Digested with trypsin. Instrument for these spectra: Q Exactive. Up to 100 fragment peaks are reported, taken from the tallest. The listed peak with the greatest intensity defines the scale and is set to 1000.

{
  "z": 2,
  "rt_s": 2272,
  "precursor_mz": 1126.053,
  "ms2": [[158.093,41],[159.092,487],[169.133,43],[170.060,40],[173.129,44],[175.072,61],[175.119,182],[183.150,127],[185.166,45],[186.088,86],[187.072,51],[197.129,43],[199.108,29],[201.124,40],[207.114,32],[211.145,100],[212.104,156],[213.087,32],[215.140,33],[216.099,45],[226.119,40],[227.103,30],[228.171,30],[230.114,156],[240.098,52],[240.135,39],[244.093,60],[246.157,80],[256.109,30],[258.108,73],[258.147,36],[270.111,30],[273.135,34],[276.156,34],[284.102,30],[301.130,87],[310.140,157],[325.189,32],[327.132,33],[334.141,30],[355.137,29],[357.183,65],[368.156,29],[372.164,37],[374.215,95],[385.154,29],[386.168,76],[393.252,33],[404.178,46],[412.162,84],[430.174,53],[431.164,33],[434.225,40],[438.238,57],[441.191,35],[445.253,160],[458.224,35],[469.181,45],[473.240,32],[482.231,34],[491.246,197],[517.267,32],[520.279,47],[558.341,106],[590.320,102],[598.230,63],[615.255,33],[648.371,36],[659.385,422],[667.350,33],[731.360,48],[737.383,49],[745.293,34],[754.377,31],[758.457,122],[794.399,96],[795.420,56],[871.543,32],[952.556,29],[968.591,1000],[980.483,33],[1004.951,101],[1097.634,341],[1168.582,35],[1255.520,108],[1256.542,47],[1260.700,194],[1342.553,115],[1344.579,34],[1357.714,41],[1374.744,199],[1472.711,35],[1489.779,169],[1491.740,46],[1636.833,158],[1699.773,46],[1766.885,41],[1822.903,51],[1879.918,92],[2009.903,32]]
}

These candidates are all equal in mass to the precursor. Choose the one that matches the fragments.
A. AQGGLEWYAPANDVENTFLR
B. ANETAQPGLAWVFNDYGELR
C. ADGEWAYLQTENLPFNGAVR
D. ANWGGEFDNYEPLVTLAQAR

Final answer: D, ANWGGEFDNYEPLVTLAQAR. Matching b and y ions: 1 for A, 3 for B, 3 for C and 19 for D.

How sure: fairly confident, 90%
Assigned peaks: 175.119 is y1 | 246.157 is y2 | 374.215 is y3 | 445.253 is y4 | 558.341 is y5 | 659.385 is y6 | 758.457 is y7 | 871.543 is y8 | 968.591 is y9 | 1097.634 is y10 | 1260.700 is y11 | 1374.744 is y12 | 1489.779 is y13 | 1636.833 is y14 | 1822.903 is y16 | 1879.918 is y17 | 186.088 is b2 | 372.164 is b3 | 615.255 is b6 | 1357.714 is y12-NH3 | 355.137 is b3-NH3 | 412.162 is b4-NH3 | 469.181 is b5-NH3 | 598.230 is b6-NH3 | 745.293 is b7-NH3 | 158.093 is a2 | 173.129 is internal VT-CO | 183.150 is internal PL-CO | 187.072 is internal GE | 197.129 is internal TL-H2O | 199.108 is internal EP-CO | 201.124 is internal VT | 211.145 is internal PL | 215.140 is internal TL | 227.103 is internal EP | 244.093 is internal GGE | 273.135 is internal NW-CO | 301.130 is internal NW | 334.141 is internal GEF | 430.174 is internal WGGE | 159.092 is Imm-W